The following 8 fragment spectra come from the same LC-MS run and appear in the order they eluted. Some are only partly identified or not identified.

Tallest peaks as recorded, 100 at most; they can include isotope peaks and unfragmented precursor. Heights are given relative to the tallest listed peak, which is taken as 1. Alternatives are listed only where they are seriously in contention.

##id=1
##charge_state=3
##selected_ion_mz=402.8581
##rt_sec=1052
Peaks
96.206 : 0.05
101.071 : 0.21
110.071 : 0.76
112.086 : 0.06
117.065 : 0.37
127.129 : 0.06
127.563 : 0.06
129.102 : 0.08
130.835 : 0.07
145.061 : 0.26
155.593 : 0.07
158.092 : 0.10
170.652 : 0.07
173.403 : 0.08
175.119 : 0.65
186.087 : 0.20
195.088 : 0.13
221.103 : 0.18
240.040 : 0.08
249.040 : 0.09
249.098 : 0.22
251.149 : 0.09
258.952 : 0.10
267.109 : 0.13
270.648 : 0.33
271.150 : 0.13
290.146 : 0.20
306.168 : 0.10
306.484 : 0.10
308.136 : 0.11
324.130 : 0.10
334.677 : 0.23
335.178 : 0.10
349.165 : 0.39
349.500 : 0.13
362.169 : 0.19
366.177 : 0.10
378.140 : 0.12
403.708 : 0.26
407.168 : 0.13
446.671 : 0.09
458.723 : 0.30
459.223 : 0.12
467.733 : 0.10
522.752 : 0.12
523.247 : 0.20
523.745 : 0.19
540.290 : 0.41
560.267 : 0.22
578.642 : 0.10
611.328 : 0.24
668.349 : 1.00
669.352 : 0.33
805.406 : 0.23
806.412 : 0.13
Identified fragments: y1 +R = 175.119 | y2 +D = 290.146 | y4 +HL = 540.290 | y4 2+ = 270.648 | y5 +A = 611.328 | y5 2+ = 306.168 | y6 +G = 668.349 | y6 2+ = 334.677 | y7 +H = 805.406 | y8 2+ +E = 467.733 | y10 2+ +GQ = 560.267 | b2 +SG = 145.061 | y1-NH3 = 158.092 | y8-H2O 2+ = 458.723 | y9-H2O 2+ = 522.752 | y9-NH3 2+ = 523.247 | a2 = 117.065 | internal GQ = 186.087 | internal HG = 195.088 | internal EH-H2O = 249.098 | internal HL = 251.149 | internal EH = 267.109 | internal EHG = 324.130 | internal HLD = 366.177 | imm. Q = 101.071 | imm. H = 110.071 | imm. R-NH3 = 112.086 | y4 2+ isotope = 271.150 | y6 2+ isotope = 335.178 | y8-H2O 2+ isotope = 459.223 | y9-NH3 2+ isotope = 523.745 | y6 isotope = 669.352 | y7 isotope = 806.412
Best match: SGQEHGAHLDR, near certain
Molecular formula: C48H75N19O18 | Theoretical neutral mass: 1205.5537 Da | Explained intensity: 76% | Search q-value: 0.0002 | Measured neutral mass: 1205.552 Da

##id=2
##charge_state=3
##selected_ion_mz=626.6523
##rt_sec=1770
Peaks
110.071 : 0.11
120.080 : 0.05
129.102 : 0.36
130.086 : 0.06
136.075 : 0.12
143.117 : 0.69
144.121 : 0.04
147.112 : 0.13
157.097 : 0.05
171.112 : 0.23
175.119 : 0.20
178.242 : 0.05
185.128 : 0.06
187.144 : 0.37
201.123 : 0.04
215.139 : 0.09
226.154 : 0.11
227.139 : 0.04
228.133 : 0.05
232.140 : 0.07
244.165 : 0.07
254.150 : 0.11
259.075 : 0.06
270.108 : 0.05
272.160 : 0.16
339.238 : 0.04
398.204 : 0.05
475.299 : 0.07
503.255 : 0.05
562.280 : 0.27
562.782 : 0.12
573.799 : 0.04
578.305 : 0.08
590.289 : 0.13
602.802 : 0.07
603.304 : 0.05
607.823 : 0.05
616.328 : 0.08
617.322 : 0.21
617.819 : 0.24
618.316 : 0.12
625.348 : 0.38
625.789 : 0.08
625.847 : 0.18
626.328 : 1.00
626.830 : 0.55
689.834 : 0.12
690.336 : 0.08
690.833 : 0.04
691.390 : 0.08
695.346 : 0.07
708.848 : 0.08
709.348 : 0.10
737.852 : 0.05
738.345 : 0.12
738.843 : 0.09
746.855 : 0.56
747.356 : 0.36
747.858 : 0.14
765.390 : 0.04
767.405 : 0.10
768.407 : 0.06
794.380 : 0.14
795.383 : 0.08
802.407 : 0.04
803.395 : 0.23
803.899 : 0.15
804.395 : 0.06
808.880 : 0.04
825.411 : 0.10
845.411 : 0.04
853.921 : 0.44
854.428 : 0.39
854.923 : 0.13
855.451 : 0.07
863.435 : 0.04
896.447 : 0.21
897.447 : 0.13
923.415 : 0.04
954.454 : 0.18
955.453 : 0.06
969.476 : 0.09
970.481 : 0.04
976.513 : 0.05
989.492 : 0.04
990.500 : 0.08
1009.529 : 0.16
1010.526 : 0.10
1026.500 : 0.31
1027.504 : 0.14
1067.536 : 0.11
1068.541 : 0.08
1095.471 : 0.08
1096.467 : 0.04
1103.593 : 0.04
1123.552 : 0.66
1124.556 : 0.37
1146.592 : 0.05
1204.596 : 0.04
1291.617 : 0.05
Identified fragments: y1 +R = 175.119 | y6 = 825.411 | y7 +E = 954.454 | y8 +I = 1067.536 | y9 +H = 1204.596 | y9 2+ = 602.802 | y10 +S = 1291.617 | y11 2+ +S = 689.834 | y12 2+ +N = 746.855 | y13 2+ +I = 803.395 | y14 2+ +T = 853.921 | b2 +GI = 171.112 | b3 +T = 272.160 | y12-H2O 2+ = 737.852 | y12-NH3 2+ = 738.345 | y14-NH3 2+ = 845.411 | b3-H2O = 254.150 | a2 = 143.117 | a3 = 244.165 | imm. H = 110.071 | imm. Y = 136.075 | a2 isotope = 144.121 | y9 2+ isotope = 603.304 | y11 2+ isotope = 690.336 | y11 2+ 2nd isotope = 690.833 | y12-NH3 2+ isotope = 738.843 | y12 2+ isotope = 747.356 | y12 2+ 2nd isotope = 747.858 | y13 2+ isotope = 803.899 | y13 2+ 2nd isotope = 804.395 | y14 2+ isotope = 854.428 | y14 2+ 2nd isotope = 854.923 | y7 isotope = 955.453 | y8 isotope = 1068.541
Best match: GITINSSHIEYETEKR as its M+1 isotope, near certain
Molecular formula: C80H129N23O29 | Theoretical neutral mass: 1875.9327 Da | Explained intensity: 38% | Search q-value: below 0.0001 | Protein: Elongation factor Tu (tuf, A0A2G9IHV0) | Organism: Prevotella intermedia | Measured neutral mass: 1876.935 Da (M+1 peak)

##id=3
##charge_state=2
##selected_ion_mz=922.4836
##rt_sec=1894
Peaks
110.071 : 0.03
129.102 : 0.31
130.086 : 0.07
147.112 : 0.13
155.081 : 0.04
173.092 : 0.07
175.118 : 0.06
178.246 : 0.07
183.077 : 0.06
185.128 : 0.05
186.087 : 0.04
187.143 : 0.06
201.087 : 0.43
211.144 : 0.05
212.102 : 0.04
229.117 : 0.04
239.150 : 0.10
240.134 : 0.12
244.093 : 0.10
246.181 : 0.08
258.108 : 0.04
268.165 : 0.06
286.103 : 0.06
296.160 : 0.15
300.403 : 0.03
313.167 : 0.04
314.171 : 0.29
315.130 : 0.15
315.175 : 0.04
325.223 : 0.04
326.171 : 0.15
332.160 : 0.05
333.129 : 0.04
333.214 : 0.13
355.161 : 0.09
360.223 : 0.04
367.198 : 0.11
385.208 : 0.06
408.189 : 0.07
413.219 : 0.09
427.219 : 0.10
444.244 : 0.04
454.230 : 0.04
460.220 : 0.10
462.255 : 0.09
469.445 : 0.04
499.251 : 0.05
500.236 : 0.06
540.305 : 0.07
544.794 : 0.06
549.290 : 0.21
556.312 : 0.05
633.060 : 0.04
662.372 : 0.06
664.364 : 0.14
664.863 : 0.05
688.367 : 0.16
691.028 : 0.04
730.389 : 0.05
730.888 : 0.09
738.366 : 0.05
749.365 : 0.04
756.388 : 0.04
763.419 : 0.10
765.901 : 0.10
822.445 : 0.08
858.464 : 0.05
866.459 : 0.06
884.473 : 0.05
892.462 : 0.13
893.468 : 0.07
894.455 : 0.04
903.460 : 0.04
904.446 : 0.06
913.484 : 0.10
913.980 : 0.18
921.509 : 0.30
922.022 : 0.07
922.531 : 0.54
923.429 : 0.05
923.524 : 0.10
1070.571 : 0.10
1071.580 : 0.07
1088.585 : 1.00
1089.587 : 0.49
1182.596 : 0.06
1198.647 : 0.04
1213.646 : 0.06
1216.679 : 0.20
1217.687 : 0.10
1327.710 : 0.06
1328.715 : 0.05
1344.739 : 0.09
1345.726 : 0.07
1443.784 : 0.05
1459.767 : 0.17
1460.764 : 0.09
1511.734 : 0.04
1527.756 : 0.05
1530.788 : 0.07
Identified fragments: y1 +K = 147.112 | y2 +V = 246.181 | y3 +S = 333.214 | y4 +E = 462.255 | y5 +S = 549.290 | y6 +I = 662.372 | y7 +T = 763.419 | y8 +E = 892.462 | y10 +PV = 1088.585 | y10 2+ = 544.794 | y11 +K = 1216.679 | y12 +Q = 1344.739 | y13 +N(deam) = 1459.767 | y13 2+ = 730.389 | y14 +A = 1530.788 | y14 2+ = 765.901 | y15 2+ +L = 822.445 | b2 +EA = 201.087 | b3 +L = 314.171 | b4 +A = 385.208 | b5 +N(deam) = 500.236 | b7 +QK = 756.388 | b8 2+ +P = 427.219 | b11 +VET = 1182.596 | y1-H2O = 129.102 | y1-NH3 = 130.086 | y4-H2O = 444.244 | y10-H2O = 1070.571 | y12-NH3 = 1327.710 | y12-NH3 2+ = 664.364 | b2-H2O = 183.077 | b3-H2O = 296.160 | b4-H2O = 367.198 | a2 = 173.092 | p-H2O 2+ = 913.484 | p-NH3 2+ = 913.980 | internal AL = 185.128 | internal VE = 229.117 | internal N(deam)Q = 244.093 | internal AN(deam)Q = 315.130 | internal KPV = 325.223 | internal PVE = 326.171 | internal PVETI = 540.305 | b3 isotope = 315.175 | y12-NH3 2+ isotope = 664.863 | y8 isotope = 893.468 | y10-H2O isotope = 1071.580 | y10 isotope = 1089.587 | y11 isotope = 1217.687 | y12-NH3 isotope = 1328.715 | y13 isotope = 1460.764
Best match: EALAN(deam)QKPVETISESVK, very likely; else EALANQ(deam)KPVETISESVK, long shot
These differ only in where the modification sits.
Molecular formula: C79H134N20O30 | Theoretical neutral mass: 1842.9575 Da | Explained intensity: 65% | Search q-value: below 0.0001 | Measured neutral mass: 1842.953 Da

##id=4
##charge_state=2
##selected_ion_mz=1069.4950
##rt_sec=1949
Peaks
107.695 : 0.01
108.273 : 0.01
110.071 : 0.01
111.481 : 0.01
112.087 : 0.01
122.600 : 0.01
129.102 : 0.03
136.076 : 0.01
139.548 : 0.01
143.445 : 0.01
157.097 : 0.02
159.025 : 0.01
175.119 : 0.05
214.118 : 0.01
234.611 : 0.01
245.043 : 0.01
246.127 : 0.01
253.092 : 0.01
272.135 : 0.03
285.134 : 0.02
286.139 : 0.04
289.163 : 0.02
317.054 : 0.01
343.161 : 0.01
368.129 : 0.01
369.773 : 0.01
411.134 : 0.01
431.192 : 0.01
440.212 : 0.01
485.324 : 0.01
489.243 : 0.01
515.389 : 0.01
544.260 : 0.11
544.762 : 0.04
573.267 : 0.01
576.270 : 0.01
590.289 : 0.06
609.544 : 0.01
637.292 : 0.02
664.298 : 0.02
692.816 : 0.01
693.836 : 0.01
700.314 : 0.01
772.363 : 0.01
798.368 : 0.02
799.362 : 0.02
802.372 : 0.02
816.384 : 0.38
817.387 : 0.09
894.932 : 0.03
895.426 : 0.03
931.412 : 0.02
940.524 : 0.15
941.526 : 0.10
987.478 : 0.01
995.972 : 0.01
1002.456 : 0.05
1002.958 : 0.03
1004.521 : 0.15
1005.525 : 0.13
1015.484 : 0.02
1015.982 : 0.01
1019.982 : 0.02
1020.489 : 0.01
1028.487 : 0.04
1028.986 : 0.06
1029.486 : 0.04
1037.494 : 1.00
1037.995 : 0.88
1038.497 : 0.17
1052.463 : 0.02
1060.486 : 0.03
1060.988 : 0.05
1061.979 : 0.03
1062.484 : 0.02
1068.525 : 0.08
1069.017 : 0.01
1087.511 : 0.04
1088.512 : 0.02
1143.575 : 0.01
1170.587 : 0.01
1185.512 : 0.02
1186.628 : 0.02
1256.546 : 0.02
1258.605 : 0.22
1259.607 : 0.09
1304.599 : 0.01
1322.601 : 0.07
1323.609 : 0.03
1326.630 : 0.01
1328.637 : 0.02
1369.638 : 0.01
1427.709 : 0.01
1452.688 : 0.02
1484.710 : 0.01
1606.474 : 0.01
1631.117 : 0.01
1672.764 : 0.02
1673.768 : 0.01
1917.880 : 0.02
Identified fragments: y1 +R = 175.119 | y2 +N = 289.163 | y4 +GE(me) = 489.243 | y5 +T = 590.289 | y7 +PE = 816.384 | y8 +D = 931.412 | y9 +R = 1087.511 | y9 2+ = 544.260 | y11 2+ +AD = 637.292 | y12 2+ +L = 693.836 | b2 +GV = 157.097 | b3 +E = 286.139 | b12 = 1322.601 | y2-NH3 = 272.135 | y5-NH3 = 573.267 | y7-H2O = 798.368 | y7-NH3 = 799.362 | y10-NH3 = 1185.512 | y11-NH3 = 1256.546 | y12-NH3 = 1369.638 | y17-CH4SO = 1917.880 | b10-CH4SO = 987.478 | b11-CH4SO = 1143.575 | b12-CH4SO = 1258.605 | b12-H2O = 1304.599 | a2 = 129.102 | p-CH4SO 2+ = 1037.494 | p-H2O 2+ = 1060.486 | p-NH3 2+ = 1060.988 | internal GYM(ox) = 368.129 | imm. R-NH3 = 112.087 | imm. Y = 136.076 | y9 2+ isotope = 544.762 | y7 isotope = 817.387 | p-CH4SO 2+ isotope = 1037.995 | p-CH4SO 2+ 2nd isotope = 1038.497 | y9 isotope = 1088.512 | b12-CH4SO isotope = 1259.607 | b12 isotope = 1323.609
Best match: GVEVGYM(ox)LADRDPETGE(me)NR, very likely
Molecular formula: C88H140N26O34S | Theoretical neutral mass: 2136.9746 Da | Explained intensity: 72% | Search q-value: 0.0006 | Measured neutral mass: 2136.975 Da

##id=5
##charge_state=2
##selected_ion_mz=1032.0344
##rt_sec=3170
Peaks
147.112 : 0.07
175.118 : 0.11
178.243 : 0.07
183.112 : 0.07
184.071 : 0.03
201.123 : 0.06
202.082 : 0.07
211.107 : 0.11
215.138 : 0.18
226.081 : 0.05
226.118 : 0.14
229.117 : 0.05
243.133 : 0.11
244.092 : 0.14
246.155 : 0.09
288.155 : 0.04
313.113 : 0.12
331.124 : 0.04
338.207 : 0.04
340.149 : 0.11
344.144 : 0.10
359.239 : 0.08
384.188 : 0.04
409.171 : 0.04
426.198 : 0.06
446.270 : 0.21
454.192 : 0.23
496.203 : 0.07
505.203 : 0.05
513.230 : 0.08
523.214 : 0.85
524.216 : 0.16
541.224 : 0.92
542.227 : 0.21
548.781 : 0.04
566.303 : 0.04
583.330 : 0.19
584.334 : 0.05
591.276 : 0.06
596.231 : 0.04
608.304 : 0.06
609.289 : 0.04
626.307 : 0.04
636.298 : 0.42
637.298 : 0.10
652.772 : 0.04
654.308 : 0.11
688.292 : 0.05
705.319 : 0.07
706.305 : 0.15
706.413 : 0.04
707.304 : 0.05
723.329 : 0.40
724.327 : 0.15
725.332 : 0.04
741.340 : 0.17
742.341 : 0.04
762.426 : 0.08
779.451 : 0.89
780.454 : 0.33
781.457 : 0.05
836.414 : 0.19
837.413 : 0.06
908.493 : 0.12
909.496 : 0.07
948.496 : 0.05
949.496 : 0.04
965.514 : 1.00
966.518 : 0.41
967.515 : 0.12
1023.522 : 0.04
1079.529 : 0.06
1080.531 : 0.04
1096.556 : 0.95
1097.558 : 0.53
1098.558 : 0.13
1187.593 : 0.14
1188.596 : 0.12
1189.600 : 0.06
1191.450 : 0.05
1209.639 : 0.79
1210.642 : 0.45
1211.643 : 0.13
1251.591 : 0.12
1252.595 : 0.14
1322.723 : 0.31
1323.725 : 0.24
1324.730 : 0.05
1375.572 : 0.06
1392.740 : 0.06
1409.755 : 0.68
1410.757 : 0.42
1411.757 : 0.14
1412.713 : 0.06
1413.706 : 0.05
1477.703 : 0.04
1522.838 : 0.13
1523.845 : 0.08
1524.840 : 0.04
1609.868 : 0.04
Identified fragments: y1 +R = 175.118 | y2 +A = 246.155 | y3 +I = 359.239 | y4 +S = 446.270 | y5 +H = 583.330 | y7 +PV = 779.451 | y8 +E = 908.493 | y9 +G = 965.514 | y10 +M = 1096.556 | y10 2+ = 548.781 | y11 +L = 1209.639 | y12 +L = 1322.723 | y13 +S = 1409.755 | y14 +L = 1522.838 | y15 +S = 1609.868 | b2 +(pyro)-EV = 211.107 | b3 +E = 340.149 | b4 +N = 454.192 | b5 +S = 541.224 | b6 +L = 654.308 | b7 +S = 741.340 | y5-NH3 = 566.303 | y7-NH3 = 762.426 | y9-NH3 = 948.496 | y10-NH3 = 1079.529 | b5-H2O = 523.214 | b6-H2O = 636.298 | b7-H2O = 723.329 | b8-H2O = 836.414 | a2 = 183.112 | a4 = 426.198 | a5 = 513.230 | p-NH3 2+ = 1023.522 | internal NS-H2O = 184.071 | internal SL = 201.123 | internal NS = 202.082 | internal EN-H2O = 226.081 | internal VE = 229.117 | internal EN = 244.092 | internal SLS = 288.155 | internal ENS-H2O = 313.113 | internal ENS = 331.124 | b5-H2O isotope = 524.216 | b5 isotope = 542.227 | y5 isotope = 584.334 | b6-H2O isotope = 637.298 | b7-H2O isotope = 724.327 | b7-H2O 2nd isotope = 725.332 | b7 isotope = 742.341 | y7 isotope = 780.454 | y7 2nd isotope = 781.457 | b8-H2O isotope = 837.413 | y8 isotope = 909.496 | y9-NH3 isotope = 949.496 | y9 isotope = 966.518 | y9 2nd isotope = 967.515 | y10-NH3 isotope = 1080.531 | y10 isotope = 1097.558 | y10 2nd isotope = 1098.558 | y11 isotope = 1210.642 | y11 2nd isotope = 1211.643 | y12 isotope = 1323.725 | y12 2nd isotope = 1324.730 | y13 isotope = 1410.757 | y13 2nd isotope = 1411.757 | y14 isotope = 1523.845 | y14 2nd isotope = 1524.840
Best match: (pyro)-EVENSLSLLMGEPVHSIAR, likely
Measured neutral mass: 2062.054 Da

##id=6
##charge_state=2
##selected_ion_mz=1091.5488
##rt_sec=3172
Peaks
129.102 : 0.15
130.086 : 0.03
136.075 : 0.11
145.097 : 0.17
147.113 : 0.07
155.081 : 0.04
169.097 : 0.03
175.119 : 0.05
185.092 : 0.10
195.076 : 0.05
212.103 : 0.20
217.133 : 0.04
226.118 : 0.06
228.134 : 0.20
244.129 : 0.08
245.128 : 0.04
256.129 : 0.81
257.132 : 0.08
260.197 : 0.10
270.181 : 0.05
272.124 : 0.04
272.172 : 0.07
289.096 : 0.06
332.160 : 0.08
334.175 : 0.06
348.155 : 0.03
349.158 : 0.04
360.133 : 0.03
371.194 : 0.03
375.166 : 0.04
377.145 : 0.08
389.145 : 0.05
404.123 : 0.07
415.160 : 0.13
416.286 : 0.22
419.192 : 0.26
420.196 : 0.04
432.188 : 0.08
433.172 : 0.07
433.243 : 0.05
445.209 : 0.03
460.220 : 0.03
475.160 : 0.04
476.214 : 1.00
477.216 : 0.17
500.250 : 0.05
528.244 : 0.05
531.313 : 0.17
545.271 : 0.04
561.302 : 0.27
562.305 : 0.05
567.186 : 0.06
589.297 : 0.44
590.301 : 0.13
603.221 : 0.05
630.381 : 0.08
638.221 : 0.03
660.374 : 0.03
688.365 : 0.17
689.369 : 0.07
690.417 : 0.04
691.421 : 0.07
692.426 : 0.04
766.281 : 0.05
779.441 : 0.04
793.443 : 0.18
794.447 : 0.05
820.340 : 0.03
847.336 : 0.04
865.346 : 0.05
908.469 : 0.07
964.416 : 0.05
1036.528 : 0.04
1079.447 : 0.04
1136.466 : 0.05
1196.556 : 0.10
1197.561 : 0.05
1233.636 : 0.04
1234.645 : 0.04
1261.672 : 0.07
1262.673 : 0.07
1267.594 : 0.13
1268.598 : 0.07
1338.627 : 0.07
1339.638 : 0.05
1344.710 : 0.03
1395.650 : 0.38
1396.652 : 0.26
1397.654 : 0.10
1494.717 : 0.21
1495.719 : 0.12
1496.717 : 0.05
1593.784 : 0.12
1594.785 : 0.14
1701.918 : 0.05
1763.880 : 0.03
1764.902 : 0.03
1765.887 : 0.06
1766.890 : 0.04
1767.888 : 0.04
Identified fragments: y1 +K = 147.113 | y2 +I = 260.197 | y4 +GV = 416.286 | y5 +D = 531.313 | y6 +V = 630.381 | y7 +Y = 793.443 | y8 +D = 908.469 | y9 +Q = 1036.528 | y10 +C(cam) = 1196.556 | y11 +A = 1267.594 | y12 +A = 1338.627 | y13 +G = 1395.650 | y14 +V = 1494.717 | y15 +V = 1593.784 | y17 +GI = 1763.880 | b2 +(+26)-TQ = 256.129 | b3 +Y = 419.192 | b4 +G = 476.214 | b5 +I = 589.297 | b6 +V = 688.365 | y1-H2O = 129.102 | y1-NH3 = 130.086 | a2 = 228.134 | a5 = 561.302 | a6 = 660.374 | internal GIV = 270.181 | internal VDG = 272.124 | internal C(cam)Q = 289.096 | internal YGI = 334.175 | internal AC(cam)Q = 360.133 | internal VDGV = 371.194 | internal C(cam)QD = 404.123 | internal YGIV = 433.243 | internal AC(cam)QD = 475.160 | internal C(cam)QDY = 567.186 | imm. Y = 136.075 | b2 isotope = 257.132 | b3 isotope = 420.196 | b4 isotope = 477.216 | a5 isotope = 562.305 | b5 isotope = 590.301 | b6 isotope = 689.369 | y7 isotope = 794.447 | y10 isotope = 1197.561 | y11 isotope = 1268.598 | y12 isotope = 1339.638 | y13 isotope = 1396.652 | y13 2nd isotope = 1397.654 | y14 isotope = 1495.719 | y14 2nd isotope = 1496.717 | y15 isotope = 1594.785
Best match: (+26)-TQYGIVVGAAC(cam)QDYVDGVIK, very likely
Theoretical neutral mass: 2181.0776 Da | Explained intensity: 73% | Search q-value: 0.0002 | Measured neutral mass: 2181.083 Da

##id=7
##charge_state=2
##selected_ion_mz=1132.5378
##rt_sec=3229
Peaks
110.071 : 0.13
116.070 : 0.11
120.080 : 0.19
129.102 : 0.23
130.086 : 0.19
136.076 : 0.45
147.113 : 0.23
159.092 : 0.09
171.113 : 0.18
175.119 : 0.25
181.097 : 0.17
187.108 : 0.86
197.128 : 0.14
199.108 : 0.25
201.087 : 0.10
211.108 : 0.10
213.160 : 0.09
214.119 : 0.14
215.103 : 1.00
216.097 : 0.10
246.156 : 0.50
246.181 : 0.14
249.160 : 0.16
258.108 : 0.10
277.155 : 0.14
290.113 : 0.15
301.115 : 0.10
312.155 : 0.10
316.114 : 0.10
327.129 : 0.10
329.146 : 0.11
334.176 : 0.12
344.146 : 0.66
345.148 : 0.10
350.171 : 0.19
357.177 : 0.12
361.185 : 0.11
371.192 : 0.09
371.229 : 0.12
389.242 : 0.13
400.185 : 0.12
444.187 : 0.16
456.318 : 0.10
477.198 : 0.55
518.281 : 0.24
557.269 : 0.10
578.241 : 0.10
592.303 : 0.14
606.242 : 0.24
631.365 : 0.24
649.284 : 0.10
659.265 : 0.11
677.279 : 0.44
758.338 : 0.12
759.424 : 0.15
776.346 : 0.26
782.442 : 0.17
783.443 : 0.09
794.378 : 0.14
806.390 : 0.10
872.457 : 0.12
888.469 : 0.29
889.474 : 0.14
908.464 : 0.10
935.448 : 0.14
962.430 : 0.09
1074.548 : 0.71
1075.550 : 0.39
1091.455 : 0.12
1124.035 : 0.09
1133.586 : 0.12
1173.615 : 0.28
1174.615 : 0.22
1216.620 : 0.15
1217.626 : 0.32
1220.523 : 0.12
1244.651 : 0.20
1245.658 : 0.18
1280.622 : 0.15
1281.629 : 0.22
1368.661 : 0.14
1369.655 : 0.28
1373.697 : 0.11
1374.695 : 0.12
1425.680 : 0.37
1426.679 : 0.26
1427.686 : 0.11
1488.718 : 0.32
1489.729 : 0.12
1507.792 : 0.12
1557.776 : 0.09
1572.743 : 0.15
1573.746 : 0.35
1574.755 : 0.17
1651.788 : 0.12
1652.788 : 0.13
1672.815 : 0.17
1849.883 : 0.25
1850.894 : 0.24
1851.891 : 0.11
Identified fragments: y1 +K = 147.113 | y2 +V = 246.181 | y3 +E(me) = 389.242 | y4 +E = 518.281 | y5 +I = 631.365 | y6 +Q = 759.424 | y7 +E = 888.469 | y8 +W = 1074.548 | y9 +V = 1173.615 | y10 +A = 1244.651 | y11 +E = 1373.697 | y12 +D = 1488.718 | y13 +Y = 1651.788 | y15 +PT = 1849.883 | b2 +DV = 215.103 | b3 +E = 344.146 | b7 = 776.346 | b10 +DEA = 1091.455 | y1-H2O = 129.102 | y1-NH3 = 130.086 | y3-H2O = 371.229 | b7-H2O = 758.338 | a2 = 187.108 | internal AV = 171.113 | internal PT-H2O = 181.097 | internal PT = 199.108 | internal EA = 201.087 | internal EQ = 258.108 | internal DEA = 316.114 | internal EQI = 371.192 | internal WEQ = 444.187 | internal PTYD = 477.198 | internal WEQI = 557.269 | internal PTYDE = 606.242 | internal PTYDEA = 677.279 | imm. Y = 136.076 | imm. W = 159.092 | b3 isotope = 345.148 | y7 isotope = 889.474 | y8 isotope = 1075.550 | y9 isotope = 1174.615 | y10 isotope = 1245.658 | y11 isotope = 1374.695 | y12 isotope = 1489.729 | y13 isotope = 1652.788 | y15 isotope = 1850.894 | y15 2nd isotope = 1851.891
Best match: DVEAPTYDEAVWEQIEE(me)VK, very likely
Molecular formula: C101H150N22O37 | Theoretical neutral mass: 2263.0532 Da | Explained intensity: 59% | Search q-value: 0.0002 | Measured neutral mass: 2263.061 Da

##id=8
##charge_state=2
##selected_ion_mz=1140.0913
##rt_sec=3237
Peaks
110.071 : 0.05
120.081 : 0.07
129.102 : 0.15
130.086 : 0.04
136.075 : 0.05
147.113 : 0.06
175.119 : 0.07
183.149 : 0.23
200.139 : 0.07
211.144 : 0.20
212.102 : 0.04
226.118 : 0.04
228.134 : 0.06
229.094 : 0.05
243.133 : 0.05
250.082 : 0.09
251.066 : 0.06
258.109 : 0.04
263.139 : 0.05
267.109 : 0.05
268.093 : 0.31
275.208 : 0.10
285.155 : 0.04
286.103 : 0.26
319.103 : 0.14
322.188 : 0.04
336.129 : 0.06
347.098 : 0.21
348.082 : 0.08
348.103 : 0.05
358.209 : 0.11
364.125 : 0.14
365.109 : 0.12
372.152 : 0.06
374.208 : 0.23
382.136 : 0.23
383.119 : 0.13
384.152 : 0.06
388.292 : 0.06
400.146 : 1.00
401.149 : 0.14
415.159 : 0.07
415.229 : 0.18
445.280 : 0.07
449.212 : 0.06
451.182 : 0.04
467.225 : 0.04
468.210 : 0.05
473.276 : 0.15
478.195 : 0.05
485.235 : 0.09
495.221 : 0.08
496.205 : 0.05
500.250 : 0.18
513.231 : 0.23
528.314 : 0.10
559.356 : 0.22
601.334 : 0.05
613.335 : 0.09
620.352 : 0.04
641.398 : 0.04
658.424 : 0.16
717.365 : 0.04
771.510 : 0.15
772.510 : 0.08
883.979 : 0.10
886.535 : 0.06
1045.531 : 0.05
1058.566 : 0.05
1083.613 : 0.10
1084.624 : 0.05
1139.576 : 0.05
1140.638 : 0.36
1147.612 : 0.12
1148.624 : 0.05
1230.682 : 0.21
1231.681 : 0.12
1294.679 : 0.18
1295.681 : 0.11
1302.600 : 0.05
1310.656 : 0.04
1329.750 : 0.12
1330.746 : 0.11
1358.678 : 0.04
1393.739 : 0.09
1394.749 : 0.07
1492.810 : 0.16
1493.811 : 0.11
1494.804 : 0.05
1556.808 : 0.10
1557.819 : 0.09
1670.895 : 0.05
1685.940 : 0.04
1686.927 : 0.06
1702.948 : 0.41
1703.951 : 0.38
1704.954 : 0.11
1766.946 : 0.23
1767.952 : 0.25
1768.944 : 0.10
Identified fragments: y1 +K = 147.113 | y2 +K = 275.208 | y3 +L = 388.292 | y5 +GN = 559.356 | y6 +V = 658.424 | y7 +I = 771.510 | y8 +D = 886.535 | y10 +NM(ox) = 1147.612 | y11 +F = 1294.679 | y12 +V = 1393.739 | y13 +Y = 1556.808 | y15 +PI = 1766.946 | y15 2+ = 883.979 | b2 +(ac)-EN = 286.103 | b3 +N = 400.146 | b4 +L = 513.231 | y1-H2O = 129.102 | y1-NH3 = 130.086 | y6-NH3 = 641.398 | y10-CH4SO = 1083.613 | y11-CH4SO = 1230.682 | y12-CH4SO = 1329.750 | y13-CH4SO = 1492.810 | y15-CH4SO = 1702.948 | b2-H2O = 268.093 | b3-H2O = 382.136 | b3-NH3 = 383.119 | b4-H2O = 495.221 | b4-NH3 = 496.205 | a2 = 258.109 | a3 = 372.152 | a4 = 485.235 | internal LP-CO = 183.149 | internal NL-CO = 200.139 | internal LP = 211.144 | internal NL = 228.134 | internal NN = 229.094 | internal YV = 263.139 | internal GNL = 285.155 | internal PIY = 374.208 | internal PIYV = 473.276 | imm. F = 120.081 | imm. Y = 136.075 | b3 isotope = 401.149 | y7 isotope = 772.510 | y10-CH4SO isotope = 1084.624 | y10 isotope = 1148.624 | y11-CH4SO isotope = 1231.681 | y11 isotope = 1295.681 | y12-CH4SO isotope = 1330.746 | y12 isotope = 1394.749 | y13-CH4SO isotope = 1493.811 | y13-CH4SO 2nd isotope = 1494.804 | y13 isotope = 1557.819 | y15-CH4SO isotope = 1703.951 | y15-CH4SO 2nd isotope = 1704.954 | y15 isotope = 1767.952 | y15 2nd isotope = 1768.944
Best match: (ac)-ENNLPIYVFNM(ox)DIVGNLKK, likely
Measured neutral mass: 2278.168 Da

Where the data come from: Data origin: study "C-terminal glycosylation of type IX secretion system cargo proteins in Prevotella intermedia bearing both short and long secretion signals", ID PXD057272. Sample species: Prevotella intermedia ATCC 25611 = DSM 20706. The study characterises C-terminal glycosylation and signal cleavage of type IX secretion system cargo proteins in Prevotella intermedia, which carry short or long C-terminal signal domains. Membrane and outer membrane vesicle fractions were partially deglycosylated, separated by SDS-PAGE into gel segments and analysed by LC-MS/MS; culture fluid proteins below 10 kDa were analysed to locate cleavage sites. The sample: strain: ATCC 25611; medium: brain-heart infusion and tryptic soy broth with hemin, vitamin K and cysteine; time: 24 h growth. Proteins were subjected to digestion with trypsin. Tandem mass spectra were obtained on Orbitrap Fusion Lumos.